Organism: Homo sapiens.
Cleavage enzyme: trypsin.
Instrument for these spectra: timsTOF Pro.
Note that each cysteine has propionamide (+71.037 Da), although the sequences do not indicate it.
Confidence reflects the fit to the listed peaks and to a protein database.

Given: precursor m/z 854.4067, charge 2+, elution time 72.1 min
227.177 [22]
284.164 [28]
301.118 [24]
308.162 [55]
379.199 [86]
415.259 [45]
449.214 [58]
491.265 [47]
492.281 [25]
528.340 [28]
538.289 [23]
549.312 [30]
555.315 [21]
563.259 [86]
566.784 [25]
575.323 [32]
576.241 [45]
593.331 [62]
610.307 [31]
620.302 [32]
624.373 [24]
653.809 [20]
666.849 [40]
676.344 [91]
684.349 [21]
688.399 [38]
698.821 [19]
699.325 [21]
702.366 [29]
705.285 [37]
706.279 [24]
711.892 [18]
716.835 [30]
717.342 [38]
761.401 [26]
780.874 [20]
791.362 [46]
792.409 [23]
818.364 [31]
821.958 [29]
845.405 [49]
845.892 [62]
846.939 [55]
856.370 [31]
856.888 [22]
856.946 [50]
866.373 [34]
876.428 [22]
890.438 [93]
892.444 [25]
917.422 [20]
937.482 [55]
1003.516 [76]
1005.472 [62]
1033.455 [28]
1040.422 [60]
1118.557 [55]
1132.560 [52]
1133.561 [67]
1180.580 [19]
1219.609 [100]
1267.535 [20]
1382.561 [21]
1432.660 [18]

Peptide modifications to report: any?
The answer is no.

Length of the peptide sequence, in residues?
A total of 14 residues.

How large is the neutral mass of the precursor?
The expression (m/z − 1.00728) × 2 evaluates to 1706.799 Da.

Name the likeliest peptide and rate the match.
ILVDNLCDMEMVNK
Probability: 0.99

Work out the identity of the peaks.
227.177 [b2], 491.265 [y4], 538.289 [b5-NH3], 555.315 [b5], 620.302 [y5], 845.405 [precursor-H2O++], 845.892 [precursor-NH3++], 866.373 [y7], 1040.422 [y8], 1267.535 [y10], 1382.561 [y11]

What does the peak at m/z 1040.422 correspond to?
The peak at m/z 1040.422 is the ion y8, which here means the last 8 residues (CDMEMVNK), charge 1+.

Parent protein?
Protein phosphatase 1 regulatory subunit 12A (PPP1R12A, O14974), residues 250 to 263.

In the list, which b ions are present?
b2 and b5.